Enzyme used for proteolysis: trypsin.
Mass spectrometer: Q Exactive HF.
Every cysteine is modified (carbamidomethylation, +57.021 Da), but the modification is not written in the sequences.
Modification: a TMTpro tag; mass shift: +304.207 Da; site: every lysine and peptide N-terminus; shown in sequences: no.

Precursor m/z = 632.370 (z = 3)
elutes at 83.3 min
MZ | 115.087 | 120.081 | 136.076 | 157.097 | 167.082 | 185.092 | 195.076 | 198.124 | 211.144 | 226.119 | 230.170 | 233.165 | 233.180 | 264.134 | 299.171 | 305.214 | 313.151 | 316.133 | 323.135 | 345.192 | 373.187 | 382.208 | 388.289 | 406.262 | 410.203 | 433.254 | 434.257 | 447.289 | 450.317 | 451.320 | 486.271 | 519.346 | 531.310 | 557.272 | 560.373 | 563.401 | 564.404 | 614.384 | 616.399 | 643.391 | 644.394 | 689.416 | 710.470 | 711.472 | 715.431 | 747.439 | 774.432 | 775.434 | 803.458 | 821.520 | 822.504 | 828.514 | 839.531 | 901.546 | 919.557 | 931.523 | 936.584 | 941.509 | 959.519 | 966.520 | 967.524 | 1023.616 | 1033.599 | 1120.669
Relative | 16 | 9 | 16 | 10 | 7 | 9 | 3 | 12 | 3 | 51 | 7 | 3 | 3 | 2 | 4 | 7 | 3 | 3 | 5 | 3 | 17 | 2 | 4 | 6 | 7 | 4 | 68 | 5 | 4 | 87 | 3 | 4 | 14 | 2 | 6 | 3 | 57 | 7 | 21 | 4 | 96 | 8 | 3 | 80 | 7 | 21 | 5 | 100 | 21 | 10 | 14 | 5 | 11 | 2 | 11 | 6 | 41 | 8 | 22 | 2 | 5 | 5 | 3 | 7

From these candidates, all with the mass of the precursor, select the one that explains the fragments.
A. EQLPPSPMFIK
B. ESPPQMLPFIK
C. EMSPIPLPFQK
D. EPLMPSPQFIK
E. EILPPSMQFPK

Answer D: EPLMPSPQFIK. Tally of matched b and y ions: 4 for A, 4 for B, 4 for C, 12 for D and 2 for E.

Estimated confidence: 99%
Peak annotations: imm(F) (120.081) | int. PS-CO (157.097) | int. PS-H2O (167.082) | int. PS (185.092) | int. PQ-CO (198.124) | int. PL (211.144) | int. PQ (226.119) | intact tag (305.214) | int. SPQ (313.151) | int. MPS (316.133) | int. PQF (373.187) | a1 (406.262) | int. PSPQ (410.203) | b1 (434.257) | y1 (451.320) | int. PQFI (486.271) | b2 (531.310) | int. PSPQF (557.272) | y2 (564.404) | a3 (616.399) | b3 (644.394) | y3 (711.472) | a4 (747.439) | b4 (775.434) | y4-H2O (821.520) | y4-NH3 (822.504) | y4 (839.531) | y5-NH3 (919.557) | a6 (931.523) | y5 (936.584) | b6-H2O (941.509) | b6 (959.519) | y6 (1023.616) | y7 (1120.669)